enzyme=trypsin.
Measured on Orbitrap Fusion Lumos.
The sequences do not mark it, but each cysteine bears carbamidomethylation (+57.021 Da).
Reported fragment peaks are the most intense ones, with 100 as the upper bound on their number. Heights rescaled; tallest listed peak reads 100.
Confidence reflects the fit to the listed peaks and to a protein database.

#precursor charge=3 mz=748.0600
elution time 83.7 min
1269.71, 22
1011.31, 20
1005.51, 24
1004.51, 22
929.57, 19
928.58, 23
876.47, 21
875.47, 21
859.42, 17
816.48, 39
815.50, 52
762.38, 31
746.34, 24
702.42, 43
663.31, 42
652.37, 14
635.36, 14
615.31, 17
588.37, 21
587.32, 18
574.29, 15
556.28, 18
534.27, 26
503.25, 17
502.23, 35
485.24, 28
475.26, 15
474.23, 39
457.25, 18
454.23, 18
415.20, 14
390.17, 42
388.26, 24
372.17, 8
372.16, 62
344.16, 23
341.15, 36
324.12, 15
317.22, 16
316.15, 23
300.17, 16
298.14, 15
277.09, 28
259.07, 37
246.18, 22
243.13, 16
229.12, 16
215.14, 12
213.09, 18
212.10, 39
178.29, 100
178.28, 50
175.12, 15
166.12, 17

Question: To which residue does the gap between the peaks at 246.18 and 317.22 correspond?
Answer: The spacing comes out at 71.04. That corresponds to alanine (A), residue mass 71.04.

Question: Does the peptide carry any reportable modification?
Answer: Yes, this peptide has oxidation on M2.

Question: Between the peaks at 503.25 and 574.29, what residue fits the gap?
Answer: gap=71.04; residue=alanine (A); residue mass=71.04

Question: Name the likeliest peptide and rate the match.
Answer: EM(+15.99)LIADGIDPNELLNSLAAVK
Confidence: 99%
Lower-ranked matches: none

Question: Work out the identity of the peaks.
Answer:
mz,ion
372.16,b3-H2O
815.50,y8
702.42,y7
390.17,b3
259.07,b2-H2O
341.15,internal PNE
277.09,b2
485.24,b4-H2O
746.34,b7
388.26,y4
928.58,y9
246.18,y2
588.37,y6
454.23,internal PNEL
213.09,b2-CH4SO
556.28,b5-H2O
503.25,b4
859.42,b8
317.22,y3
574.29,b5
475.26,a4

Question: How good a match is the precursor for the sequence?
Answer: Computed m/z 748.0594, giving +0.9 ppm error.

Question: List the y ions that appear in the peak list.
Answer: y2, y3, y4, y6, y7, y8 and y9.